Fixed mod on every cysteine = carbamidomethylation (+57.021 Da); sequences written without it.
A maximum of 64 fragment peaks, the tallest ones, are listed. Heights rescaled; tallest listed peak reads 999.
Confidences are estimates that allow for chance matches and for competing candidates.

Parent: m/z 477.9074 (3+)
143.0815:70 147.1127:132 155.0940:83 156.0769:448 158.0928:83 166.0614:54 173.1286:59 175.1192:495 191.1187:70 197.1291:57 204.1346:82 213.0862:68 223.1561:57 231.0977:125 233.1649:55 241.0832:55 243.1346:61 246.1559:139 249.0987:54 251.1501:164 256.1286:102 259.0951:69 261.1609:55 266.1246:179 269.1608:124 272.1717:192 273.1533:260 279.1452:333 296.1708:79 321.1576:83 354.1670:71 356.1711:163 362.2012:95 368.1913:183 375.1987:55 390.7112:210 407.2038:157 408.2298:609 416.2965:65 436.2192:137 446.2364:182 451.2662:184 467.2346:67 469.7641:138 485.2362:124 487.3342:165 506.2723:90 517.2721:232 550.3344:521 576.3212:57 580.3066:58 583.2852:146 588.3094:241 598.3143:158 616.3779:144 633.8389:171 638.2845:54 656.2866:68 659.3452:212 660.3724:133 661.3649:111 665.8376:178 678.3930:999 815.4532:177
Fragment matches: 175.1192 y1 +R; 246.1559 y2 +A; 375.1987 y3 +E; 446.2364 y4 +A; 517.2721 y5 +A; 588.3094 y6 +A; 659.3452 y7 +A; 158.0928 y1-17; 656.2866 b7-18
Sequences that fit:
  EATEAATVAAAAEAR [firm]
Modifications: none
Precursor mass error: +0.2 ppm
Bond coverage: 7 of 14
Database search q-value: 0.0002
Protein match: Synaptic vesicle membrane protein VAT-1 homolog (Vat1, Q3MIE4)
Protein positions: 6-20
Measured neutral mass: 1430.700 Da

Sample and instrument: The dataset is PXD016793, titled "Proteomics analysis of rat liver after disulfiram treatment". Material from Rattus norvegicus was analysed. The proteins were cleaved with trypsin. Mass spectrometer Q Exactive, fragmentation HCD.